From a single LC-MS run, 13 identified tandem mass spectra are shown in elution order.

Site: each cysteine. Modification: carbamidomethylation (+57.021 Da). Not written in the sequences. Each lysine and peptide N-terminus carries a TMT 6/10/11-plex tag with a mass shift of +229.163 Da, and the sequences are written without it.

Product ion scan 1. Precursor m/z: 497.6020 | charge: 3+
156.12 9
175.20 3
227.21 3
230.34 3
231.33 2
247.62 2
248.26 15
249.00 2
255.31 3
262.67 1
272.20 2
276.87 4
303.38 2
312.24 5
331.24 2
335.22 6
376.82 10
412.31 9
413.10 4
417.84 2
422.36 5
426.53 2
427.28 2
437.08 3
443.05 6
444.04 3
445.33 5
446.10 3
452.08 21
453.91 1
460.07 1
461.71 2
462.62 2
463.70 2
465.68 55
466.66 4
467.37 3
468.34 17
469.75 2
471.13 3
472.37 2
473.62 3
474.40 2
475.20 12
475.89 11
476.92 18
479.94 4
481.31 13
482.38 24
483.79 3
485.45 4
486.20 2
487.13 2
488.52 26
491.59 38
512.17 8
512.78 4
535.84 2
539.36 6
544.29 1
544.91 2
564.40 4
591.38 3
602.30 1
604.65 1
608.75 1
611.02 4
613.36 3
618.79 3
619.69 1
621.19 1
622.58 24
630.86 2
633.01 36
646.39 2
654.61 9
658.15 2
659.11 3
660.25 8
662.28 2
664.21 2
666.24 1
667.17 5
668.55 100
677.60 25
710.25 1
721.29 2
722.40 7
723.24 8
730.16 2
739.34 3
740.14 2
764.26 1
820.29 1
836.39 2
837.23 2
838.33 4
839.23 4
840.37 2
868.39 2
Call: GAHGAEAEAPVPR (very high, 98%)
Modified residues: only the fixed ones
Molecular formula: C61[13C]4H104N19[15N]O20
Monoisotopic mass: 1489.7840 Da
Taxon: Paratrimastix pyriformis
Ion assignments: 175.20 -> y1 | 248.26 -> b3^2 | 272.20 -> y2 | 376.82 -> b6^2 | 412.31 -> b7^2 | 467.37 -> a3 | 468.34 -> y4 | 476.92 -> b8^2 | 491.59 -> precursor-H2O^3 | 539.36 -> y5 | 668.55 -> y6 | 739.34 -> y7

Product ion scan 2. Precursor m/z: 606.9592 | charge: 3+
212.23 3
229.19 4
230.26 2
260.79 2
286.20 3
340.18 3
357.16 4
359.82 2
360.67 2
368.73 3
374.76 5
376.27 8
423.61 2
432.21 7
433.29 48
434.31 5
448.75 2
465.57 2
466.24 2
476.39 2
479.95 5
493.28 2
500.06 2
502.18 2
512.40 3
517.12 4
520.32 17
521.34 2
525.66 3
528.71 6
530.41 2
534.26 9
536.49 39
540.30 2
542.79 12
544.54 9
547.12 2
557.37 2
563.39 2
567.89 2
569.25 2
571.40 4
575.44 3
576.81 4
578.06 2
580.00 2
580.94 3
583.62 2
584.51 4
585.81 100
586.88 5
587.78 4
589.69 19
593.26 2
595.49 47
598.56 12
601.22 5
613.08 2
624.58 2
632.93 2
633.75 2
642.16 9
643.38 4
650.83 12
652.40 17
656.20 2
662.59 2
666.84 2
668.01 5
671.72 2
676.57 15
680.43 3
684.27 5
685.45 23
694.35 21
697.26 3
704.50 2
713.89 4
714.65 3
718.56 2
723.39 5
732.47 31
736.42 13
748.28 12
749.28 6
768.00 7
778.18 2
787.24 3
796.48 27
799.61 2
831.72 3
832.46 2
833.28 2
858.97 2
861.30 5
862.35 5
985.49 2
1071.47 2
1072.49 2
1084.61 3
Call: M(+15.99)YAHPLEHYPCR (high, 95%)
Modified residues: oxidation on M1
Molecular formula: C78[13C]4H120N21[15N]O21S2
Monoisotopic mass: 1817.8544 Da
Taxon: Paratrimastix pyriformis
Ion assignments: 432.21 -> y3 | 512.40 -> a2 | 536.49 -> y8^2 | 540.30 -> b2 | 544.54 -> b7^2 | 595.49 -> y4 | 685.45 -> b9-H2O^2 | 694.35 -> b9^2 | 732.47 -> y5 | 748.28 -> b4 | 749.28 -> b4 iso1 | 861.30 -> y6

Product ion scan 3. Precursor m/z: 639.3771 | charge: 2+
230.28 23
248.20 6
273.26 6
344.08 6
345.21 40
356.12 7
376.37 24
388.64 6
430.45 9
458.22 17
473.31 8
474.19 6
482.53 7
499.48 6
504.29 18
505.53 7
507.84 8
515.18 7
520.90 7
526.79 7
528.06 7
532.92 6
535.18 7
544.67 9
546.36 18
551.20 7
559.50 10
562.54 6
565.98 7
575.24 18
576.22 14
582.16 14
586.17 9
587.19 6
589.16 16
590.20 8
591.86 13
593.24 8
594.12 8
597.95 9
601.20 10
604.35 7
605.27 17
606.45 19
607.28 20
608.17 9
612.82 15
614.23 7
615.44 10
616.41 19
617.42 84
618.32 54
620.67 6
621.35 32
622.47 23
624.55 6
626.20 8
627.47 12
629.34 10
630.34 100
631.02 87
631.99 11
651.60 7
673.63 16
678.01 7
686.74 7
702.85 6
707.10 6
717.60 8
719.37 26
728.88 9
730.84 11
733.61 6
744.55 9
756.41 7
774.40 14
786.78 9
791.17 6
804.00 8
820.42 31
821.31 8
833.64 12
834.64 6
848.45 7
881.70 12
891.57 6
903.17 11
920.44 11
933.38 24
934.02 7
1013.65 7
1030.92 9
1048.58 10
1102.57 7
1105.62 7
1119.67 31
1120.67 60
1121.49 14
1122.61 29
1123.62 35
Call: DLTNTQK (very high, 99%)
Modified residues: only the fixed ones
Molecular formula: C49[13C]8H98N12[15N]2O18
Monoisotopic mass: 1276.7393 Da
Taxon: Paratrimastix pyriformis
Ion assignments: 345.21 -> b1 | 376.37 -> y1 | 458.22 -> b2 | 504.29 -> y2 | 559.50 -> b3 | 605.27 -> y3 | 630.34 -> precursor-H2O^2 | 719.37 -> y4 | 756.41 -> b5-H2O | 774.40 -> b5 | 820.42 -> y5 | 821.31 -> y5 iso1 | 933.38 -> y6

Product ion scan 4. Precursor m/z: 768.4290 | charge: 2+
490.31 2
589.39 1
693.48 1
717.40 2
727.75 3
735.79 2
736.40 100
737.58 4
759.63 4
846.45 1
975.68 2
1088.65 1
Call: AM(+15.99)IEEQVNK (high, 90%)
Modified residues: oxidation on M2
Molecular formula: C60[13C]8H116N14[15N]2O21S
Monoisotopic mass: 1534.8431 Da
Taxon: Paratrimastix pyriformis
Ion assignments: 490.31 -> y2 | 589.39 -> y3 | 759.63 -> precursor-H2O^2

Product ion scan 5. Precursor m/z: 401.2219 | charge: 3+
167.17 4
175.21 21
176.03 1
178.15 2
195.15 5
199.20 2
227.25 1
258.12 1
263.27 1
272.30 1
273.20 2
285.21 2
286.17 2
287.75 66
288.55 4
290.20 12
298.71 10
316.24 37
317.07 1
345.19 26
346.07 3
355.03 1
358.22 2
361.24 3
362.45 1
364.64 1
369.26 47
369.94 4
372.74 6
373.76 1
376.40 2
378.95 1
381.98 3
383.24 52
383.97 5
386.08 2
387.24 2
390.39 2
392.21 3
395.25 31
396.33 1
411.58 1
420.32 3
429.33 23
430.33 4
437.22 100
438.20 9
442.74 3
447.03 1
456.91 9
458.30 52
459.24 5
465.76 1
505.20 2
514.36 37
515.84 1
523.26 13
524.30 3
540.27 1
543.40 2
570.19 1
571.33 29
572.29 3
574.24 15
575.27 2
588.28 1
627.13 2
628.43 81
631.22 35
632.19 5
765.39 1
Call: DLLGHFDR (very high, 99%)
Modified residues: only the fixed ones
Molecular formula: C51[13C]4H85N14[15N]O15
Monoisotopic mass: 1200.6454 Da
Taxon: Paratrimastix pyriformis
Ion assignments: 175.21 -> y1 | 287.75 -> y4^2 | 290.20 -> y2 | 316.24 -> y5^2 | 345.19 -> b1 | 372.74 -> y6^2 | 383.24 -> b5^2 | 395.25 -> precursor-H2O^3 | 429.33 -> y7^2 | 437.22 -> y3 | 438.20 -> y3 iso1 | 456.91 -> b6^2 | 458.30 -> b2 | 459.24 -> b2 iso1 | 514.36 -> b7^2 | 571.33 -> b3 | 572.29 -> b3 iso1 | 574.24 -> y4 | 575.27 -> y4 iso1 | 628.43 -> b4 | 631.22 -> y5 | 632.19 -> y5 iso1

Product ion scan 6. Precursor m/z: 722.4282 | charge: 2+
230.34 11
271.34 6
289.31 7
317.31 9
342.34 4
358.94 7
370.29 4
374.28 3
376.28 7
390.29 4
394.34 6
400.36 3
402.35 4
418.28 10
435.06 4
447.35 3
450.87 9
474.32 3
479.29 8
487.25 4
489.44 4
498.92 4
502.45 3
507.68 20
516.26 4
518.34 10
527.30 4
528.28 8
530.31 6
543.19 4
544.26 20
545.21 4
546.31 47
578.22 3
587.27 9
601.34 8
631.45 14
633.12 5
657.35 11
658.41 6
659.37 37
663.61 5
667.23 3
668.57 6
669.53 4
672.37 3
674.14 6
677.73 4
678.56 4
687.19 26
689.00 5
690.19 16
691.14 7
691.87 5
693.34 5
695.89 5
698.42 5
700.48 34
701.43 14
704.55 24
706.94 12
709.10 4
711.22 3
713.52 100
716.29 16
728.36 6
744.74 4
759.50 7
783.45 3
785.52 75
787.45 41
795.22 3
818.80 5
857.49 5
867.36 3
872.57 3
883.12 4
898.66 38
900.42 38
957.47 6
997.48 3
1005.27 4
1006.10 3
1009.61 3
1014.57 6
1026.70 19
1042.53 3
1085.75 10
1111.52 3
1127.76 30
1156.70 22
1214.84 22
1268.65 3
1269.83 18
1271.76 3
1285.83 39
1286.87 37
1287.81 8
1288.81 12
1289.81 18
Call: STQIGALGGAALR (very high, 99%)
Modified residues: only the fixed ones
Molecular formula: C59[13C]4H111N18[15N]O19
Monoisotopic mass: 1442.8408 Da
Taxon: Paratrimastix pyriformis
Ion assignments: 289.31 -> a1 | 317.31 -> b1 | 390.29 -> a2 | 400.36 -> b2-H2O | 418.28 -> b2 | 487.25 -> y5 | 518.34 -> a3 | 527.30 -> y6-NH3 | 528.28 -> b3-H2O | 544.26 -> y6 | 545.21 -> y6 iso1 | 546.31 -> b3 | 631.45 -> a4 | 657.35 -> y7 | 658.41 -> y7 iso1 | 659.37 -> b4 | 698.42 -> b5-H2O | 713.52 -> precursor-H2O^2 | 716.29 -> b5 | 728.36 -> y8 | 785.52 -> y9 | 787.45 -> b6 | 898.66 -> y10 | 900.42 -> b7 | 957.47 -> b8 | 997.48 -> b9-NH3 | 1009.61 -> y11-NH3 | 1014.57 -> b9 | 1026.70 -> y11 | 1085.75 -> b10 | 1127.76 -> y12 | 1156.70 -> b11 | 1269.83 -> b12

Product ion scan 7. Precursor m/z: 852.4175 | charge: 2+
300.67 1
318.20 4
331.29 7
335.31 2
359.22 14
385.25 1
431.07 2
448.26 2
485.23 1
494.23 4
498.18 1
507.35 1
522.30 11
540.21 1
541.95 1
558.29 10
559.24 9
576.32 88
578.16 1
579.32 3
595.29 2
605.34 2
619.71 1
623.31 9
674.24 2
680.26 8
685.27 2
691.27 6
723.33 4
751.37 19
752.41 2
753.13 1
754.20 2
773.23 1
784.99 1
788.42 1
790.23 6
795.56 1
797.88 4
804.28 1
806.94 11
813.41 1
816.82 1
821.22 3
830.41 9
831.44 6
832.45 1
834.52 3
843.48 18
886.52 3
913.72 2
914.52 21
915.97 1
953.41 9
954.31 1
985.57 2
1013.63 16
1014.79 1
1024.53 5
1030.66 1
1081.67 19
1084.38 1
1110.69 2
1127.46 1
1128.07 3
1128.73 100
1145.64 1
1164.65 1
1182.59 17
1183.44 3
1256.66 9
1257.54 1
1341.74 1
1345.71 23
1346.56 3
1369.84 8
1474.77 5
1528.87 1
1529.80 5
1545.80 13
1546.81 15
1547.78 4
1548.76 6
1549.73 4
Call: EYTGAYVDQLCR (very high, 99%)
Modified residues: only the fixed ones
Molecular formula: C71[13C]4H115N18[15N]O24S
Monoisotopic mass: 1702.8188 Da
Taxon: Paratrimastix pyriformis
Ion assignments: 318.20 -> y2-NH3 | 331.29 -> a1 | 359.22 -> b1 | 494.23 -> a2 | 522.30 -> b2 | 558.29 -> y4-H2O | 576.32 -> y4 | 595.29 -> a3 | 623.31 -> b3 | 674.24 -> y5-NH3 | 680.26 -> b4 | 691.27 -> y5 | 723.33 -> a5 | 751.37 -> b5 | 752.41 -> b5 iso1 | 790.23 -> y6 | 843.48 -> precursor-H2O^2 | 886.52 -> a6 | 914.52 -> b6 | 953.41 -> y7 | 954.31 -> y7 iso1 | 1013.63 -> b7 | 1014.79 -> b7 iso1 | 1024.53 -> y8 | 1081.67 -> y9 | 1110.69 -> b8-H2O | 1128.73 -> b8 | 1182.59 -> y10 | 1183.44 -> y10 iso1 | 1256.66 -> b9 | 1257.54 -> b9 iso1 | 1345.71 -> y11 | 1346.56 -> y11 iso1 | 1369.84 -> b10 | 1529.80 -> b11

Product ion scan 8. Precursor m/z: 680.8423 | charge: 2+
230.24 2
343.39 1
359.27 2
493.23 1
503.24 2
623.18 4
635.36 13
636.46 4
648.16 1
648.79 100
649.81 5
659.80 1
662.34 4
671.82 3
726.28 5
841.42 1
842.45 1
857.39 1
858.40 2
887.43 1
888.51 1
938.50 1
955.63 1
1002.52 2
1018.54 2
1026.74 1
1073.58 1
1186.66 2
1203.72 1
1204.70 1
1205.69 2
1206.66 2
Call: AM(+15.99)YDFEALR (high, 90%)
Modified residues: oxidation on M2
Molecular formula: C58[13C]4H94N13[15N]O18S
Monoisotopic mass: 1359.6696 Da
Taxon: Paratrimastix pyriformis
Ion assignments: 359.27 -> y3 | 635.36 -> y5 | 636.46 -> y5 iso1 | 671.82 -> precursor-H2O^2 | 726.28 -> b4 | 1002.52 -> b6

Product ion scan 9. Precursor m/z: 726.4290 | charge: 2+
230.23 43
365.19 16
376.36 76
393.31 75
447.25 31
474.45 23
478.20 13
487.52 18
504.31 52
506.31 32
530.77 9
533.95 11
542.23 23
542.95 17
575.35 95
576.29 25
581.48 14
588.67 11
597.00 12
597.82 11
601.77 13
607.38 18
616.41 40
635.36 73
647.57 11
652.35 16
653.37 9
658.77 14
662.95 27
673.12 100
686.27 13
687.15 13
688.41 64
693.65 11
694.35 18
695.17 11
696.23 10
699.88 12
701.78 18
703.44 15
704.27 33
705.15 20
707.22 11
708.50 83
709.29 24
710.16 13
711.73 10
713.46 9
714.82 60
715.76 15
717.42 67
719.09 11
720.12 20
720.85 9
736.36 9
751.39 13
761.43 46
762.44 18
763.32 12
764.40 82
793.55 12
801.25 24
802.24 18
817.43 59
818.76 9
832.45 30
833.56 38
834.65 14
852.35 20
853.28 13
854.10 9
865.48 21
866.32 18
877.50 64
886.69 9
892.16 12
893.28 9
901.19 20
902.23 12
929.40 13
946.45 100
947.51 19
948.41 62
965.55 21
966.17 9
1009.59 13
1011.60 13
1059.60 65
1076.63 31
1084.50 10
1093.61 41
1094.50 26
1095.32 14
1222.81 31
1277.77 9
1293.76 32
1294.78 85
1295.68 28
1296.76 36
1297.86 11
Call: YIEELAQK (very high, 99%)
Modified residues: only the fixed ones
Molecular formula: C61[13C]8H112N12[15N]2O19
Monoisotopic mass: 1450.8437 Da
Taxon: Paratrimastix pyriformis
Ion assignments: 365.19 -> a1 | 376.36 -> y1 | 393.31 -> b1 | 504.31 -> y2 | 506.31 -> b2 | 575.35 -> y3 | 576.29 -> y3 iso1 | 607.38 -> a3 | 635.36 -> b3 | 688.41 -> y4 | 717.42 -> precursor-H2O^2 | 764.40 -> b4 | 817.43 -> y5 | 877.50 -> b5 | 946.45 -> y6 | 947.51 -> y6 iso1 | 948.41 -> b6 | 1059.60 -> y7 | 1076.63 -> b7

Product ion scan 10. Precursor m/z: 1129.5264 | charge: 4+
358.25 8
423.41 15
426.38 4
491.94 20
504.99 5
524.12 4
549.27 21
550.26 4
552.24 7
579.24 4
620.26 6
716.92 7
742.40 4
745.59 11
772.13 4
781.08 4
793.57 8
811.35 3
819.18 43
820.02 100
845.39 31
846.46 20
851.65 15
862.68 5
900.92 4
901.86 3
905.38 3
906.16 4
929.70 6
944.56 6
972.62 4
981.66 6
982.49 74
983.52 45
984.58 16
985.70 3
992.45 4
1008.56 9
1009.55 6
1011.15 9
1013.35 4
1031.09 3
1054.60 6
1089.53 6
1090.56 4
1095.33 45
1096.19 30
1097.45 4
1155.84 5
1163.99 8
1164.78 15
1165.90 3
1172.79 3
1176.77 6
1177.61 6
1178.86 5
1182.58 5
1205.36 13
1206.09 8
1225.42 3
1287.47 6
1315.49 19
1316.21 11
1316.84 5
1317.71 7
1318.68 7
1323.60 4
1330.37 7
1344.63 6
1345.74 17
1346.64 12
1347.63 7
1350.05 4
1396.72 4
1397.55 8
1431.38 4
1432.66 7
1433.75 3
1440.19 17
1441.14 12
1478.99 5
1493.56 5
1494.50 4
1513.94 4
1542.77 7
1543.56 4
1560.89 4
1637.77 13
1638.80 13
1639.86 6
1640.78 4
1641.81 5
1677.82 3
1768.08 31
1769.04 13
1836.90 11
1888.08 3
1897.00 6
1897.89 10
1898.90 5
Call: GAPPQGNMPPQQGAYYGYGYPAYGYPPQGSYYPQAPYGGR (very high, 99%)
Modified residues: only the fixed ones
Molecular formula: C207[13C]4H285N50[15N]O59S
Monoisotopic mass: 4514.0694 Da
Taxon: Paratrimastix pyriformis
Ion assignments: 358.25 -> b2 | 423.41 -> y8^2 | 491.94 -> b8^2 | 549.27 -> y5 | 550.26 -> y5 iso1 | 552.24 -> b4 | 620.26 -> y6 | 745.59 -> b13^2 | 819.18 -> y15^2 | 845.39 -> y8 | 846.46 -> y8 iso1 | 900.92 -> y16^2 | 982.49 -> b8 | 983.52 -> b8 iso1 | 1008.56 -> y9 | 1009.55 -> y9 iso1 | 1011.15 -> y18^2 | 1095.33 -> y20^2 | 1163.99 -> b20^2 | 1205.36 -> y22^2 | 1315.49 -> y12 or y24^2 | 1396.72 -> y25^2 | 1432.66 -> b12 | 1433.75 -> b12 iso1 | 1560.89 -> b14 | 1637.77 -> y15 | 1638.80 -> y15 iso1

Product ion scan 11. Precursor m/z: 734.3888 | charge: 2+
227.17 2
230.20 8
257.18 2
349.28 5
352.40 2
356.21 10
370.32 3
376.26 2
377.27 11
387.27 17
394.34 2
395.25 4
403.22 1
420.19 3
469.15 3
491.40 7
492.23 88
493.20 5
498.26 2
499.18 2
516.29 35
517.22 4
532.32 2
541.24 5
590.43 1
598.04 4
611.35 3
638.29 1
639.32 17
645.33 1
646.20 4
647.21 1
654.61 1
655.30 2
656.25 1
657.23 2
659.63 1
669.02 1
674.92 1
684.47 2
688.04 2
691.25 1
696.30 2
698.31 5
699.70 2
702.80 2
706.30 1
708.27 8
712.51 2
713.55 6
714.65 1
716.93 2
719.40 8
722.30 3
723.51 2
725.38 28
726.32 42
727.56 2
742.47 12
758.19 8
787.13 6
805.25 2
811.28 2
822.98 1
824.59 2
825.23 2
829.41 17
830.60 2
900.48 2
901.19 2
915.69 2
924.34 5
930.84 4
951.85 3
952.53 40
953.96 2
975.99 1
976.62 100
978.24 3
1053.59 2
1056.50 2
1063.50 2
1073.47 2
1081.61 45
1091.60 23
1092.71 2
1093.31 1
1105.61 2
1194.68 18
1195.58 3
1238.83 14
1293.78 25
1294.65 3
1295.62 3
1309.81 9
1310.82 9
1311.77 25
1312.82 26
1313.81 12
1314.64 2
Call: FDFSPEELVR (very high, 99%)
Modified residues: only the fixed ones
Molecular formula: C65[13C]4H103N14[15N]O20
Monoisotopic mass: 1466.7608 Da
Taxon: Paratrimastix pyriformis
Ion assignments: 349.28 -> a1 | 370.32 -> y3-NH3 | 377.27 -> b1 | 387.27 -> y3 | 492.23 -> b2 | 493.20 -> b2 iso1 | 498.26 -> y4-H2O | 516.29 -> y4 | 517.22 -> y4 iso1 | 611.35 -> a3 | 639.32 -> b3 | 698.31 -> a4 | 708.27 -> b4-H2O | 726.32 -> b4 | 742.47 -> y6 | 829.41 -> y7 | 830.60 -> y7 iso1 | 952.53 -> b6 | 976.62 -> y8 | 1053.59 -> a7 | 1073.47 -> y9-H2O | 1081.61 -> b7 | 1091.60 -> y9 | 1092.71 -> y9 iso1 | 1194.68 -> b8 | 1195.58 -> b8 iso1 | 1293.78 -> b9 | 1294.65 -> b9 iso1

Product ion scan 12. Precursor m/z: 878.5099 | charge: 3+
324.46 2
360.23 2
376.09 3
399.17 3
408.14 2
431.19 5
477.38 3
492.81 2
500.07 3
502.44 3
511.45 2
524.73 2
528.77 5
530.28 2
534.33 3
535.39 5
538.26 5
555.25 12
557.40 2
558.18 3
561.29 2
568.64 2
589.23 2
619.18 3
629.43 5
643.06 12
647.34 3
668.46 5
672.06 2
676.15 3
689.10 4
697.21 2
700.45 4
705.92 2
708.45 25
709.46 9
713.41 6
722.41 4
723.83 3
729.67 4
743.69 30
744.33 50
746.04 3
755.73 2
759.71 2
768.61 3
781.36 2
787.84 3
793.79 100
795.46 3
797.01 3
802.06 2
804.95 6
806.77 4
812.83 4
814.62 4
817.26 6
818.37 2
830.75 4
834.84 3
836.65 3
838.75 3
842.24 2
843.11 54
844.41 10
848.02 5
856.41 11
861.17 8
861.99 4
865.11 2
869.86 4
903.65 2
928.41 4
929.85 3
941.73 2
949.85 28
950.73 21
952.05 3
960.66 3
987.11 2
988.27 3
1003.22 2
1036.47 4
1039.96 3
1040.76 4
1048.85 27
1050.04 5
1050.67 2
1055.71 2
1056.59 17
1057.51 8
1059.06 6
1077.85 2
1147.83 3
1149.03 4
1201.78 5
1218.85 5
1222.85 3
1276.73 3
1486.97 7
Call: VAVSEVNQPMMAVVAPILPLLGR (high, 90%)
Modified residues: only the fixed ones
Molecular formula: C116[13C]4H206N29[15N]O31S2
Monoisotopic mass: 2632.5011 Da
Taxon: Paratrimastix pyriformis
Ion assignments: 555.25 -> y5 | 643.06 -> b10^2 | 668.46 -> y6 | 708.45 -> b11^2 | 744.33 -> b12^2 | 793.79 -> b13^2 | 814.62 -> b6 | 843.11 -> b14^2 | 949.85 -> y9 | 950.73 -> y9 iso1 | 1048.85 -> y10 | 1050.04 -> y10 iso1 | 1056.59 -> b8 | 1057.51 -> b8 iso1 | 1147.83 -> y11 | 1218.85 -> y12 | 1486.97 -> b12

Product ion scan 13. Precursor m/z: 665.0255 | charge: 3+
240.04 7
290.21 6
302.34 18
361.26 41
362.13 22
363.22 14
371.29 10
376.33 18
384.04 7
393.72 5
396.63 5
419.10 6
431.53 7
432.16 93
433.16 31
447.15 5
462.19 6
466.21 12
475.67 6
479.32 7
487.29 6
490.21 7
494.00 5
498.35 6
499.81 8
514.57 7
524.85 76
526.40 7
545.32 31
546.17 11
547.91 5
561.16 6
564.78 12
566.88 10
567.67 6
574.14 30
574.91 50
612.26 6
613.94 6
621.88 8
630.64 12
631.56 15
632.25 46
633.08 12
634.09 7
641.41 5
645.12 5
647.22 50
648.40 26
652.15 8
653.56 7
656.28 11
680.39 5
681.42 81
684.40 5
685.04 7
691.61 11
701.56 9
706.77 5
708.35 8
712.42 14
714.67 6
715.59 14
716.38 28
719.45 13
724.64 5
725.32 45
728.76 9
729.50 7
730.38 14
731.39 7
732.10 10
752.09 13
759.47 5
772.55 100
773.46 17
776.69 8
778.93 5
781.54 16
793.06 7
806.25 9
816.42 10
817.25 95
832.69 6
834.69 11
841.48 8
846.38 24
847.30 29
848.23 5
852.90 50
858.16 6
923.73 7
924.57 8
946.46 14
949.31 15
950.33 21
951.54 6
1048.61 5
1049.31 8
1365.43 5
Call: TLGFWDVVDVSLAADR (very high, 99%)
Modified residues: only the fixed ones
Molecular formula: C88[13C]4H142N21[15N]O27
Monoisotopic mass: 1992.0519 Da
Ion assignments: 290.21 -> y2 | 361.26 -> y3 | 432.16 -> y4 | 433.16 -> y4 iso1 | 524.85 -> b7^2 | 545.32 -> y5 | 546.17 -> y5 iso1 | 574.14 -> b8^2 | 632.25 -> y6 | 633.08 -> y6 iso1 | 681.42 -> b10^2 | 725.32 -> b11^2 | 772.55 -> b12-H2O^2 | 781.54 -> b12^2 | 816.42 -> b5-H2O | 817.25 -> b13^2 | 846.38 -> y8 | 852.90 -> b14^2 | 949.31 -> b6 | 1048.61 -> b7

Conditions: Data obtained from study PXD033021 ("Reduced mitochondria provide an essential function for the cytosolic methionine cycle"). Species: Paratrimastix pyriformis. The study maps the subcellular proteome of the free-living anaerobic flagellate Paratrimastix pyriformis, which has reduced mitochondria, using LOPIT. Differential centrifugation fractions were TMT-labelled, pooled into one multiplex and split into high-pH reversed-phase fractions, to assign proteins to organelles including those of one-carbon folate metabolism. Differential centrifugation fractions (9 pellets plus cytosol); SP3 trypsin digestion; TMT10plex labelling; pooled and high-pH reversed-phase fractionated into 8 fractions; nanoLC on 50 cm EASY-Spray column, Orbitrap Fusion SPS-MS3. Experimental condition: material: cells; tmt channels: differential centrifugation subcellular fractions (LOPIT). Digested with trypsin. Fragmentation was carried out by CID, with Orbitrap Fusion as the instrument. MS2 resolution: low (0.5 m/z tolerance).